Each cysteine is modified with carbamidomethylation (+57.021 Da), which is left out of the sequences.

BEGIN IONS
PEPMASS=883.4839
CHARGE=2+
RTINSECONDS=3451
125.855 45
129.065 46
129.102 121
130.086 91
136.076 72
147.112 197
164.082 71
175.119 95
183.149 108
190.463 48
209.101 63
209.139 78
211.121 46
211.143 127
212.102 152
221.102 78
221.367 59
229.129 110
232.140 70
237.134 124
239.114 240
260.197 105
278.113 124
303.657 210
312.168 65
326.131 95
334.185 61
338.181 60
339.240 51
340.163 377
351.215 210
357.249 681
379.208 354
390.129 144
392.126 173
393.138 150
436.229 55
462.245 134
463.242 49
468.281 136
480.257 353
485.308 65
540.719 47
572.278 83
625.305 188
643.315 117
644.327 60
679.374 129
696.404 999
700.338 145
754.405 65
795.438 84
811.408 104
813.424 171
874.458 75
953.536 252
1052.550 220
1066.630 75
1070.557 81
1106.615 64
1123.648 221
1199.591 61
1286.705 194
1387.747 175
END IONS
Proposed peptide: AAVHTYGIASVPNQPLK, very strong
Elemental formula: C80H128N22O23; Calculated mass: 1764.9523 Da; Precursor mass error: +0.6 ppm; Intensity explained: 76%; Protein's organism: Homo sapiens; Order not shown by the fragments: A1-H4, A9-V11, P12-N13
Identified fragments:
129.102  y1-H2O
130.086  y1-NH3
136.076  Y immonium
147.112  y1
183.149  int. PL-CO
209.139  int. VH-CO
211.121  int. HT-CO
211.143  int. PL
212.102  int. PN
221.102  int. HT-H2O
237.134  int. VH
239.114  int. HT
260.197  y2
338.181  int. VHT
339.240  y3-H2O
340.163  int. PNQ
351.215  a4
357.249  y3
379.208  b4
462.245  b5-H2O
468.281  y4-NH3
480.257  b5
485.308  y4
625.305  b6-H2O
643.315  b6
679.374  y6-NH3
696.404  y6
700.338  b7
754.405  y14-NH3²⁺
813.424  b8
953.536  y9
1052.550  b11-H2O
1066.630  y10
1070.557  b11
1106.615  y11-NH3
1123.648  y11
1286.705  y12
1387.747  y13

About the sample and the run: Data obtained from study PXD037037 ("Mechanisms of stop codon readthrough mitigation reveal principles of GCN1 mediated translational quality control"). Species in the dataset: Caenorhabditis elegans and Homo sapiens. Protease: trypsin. Fragmentation was carried out by HCD, with Q Exactive HF as the instrument.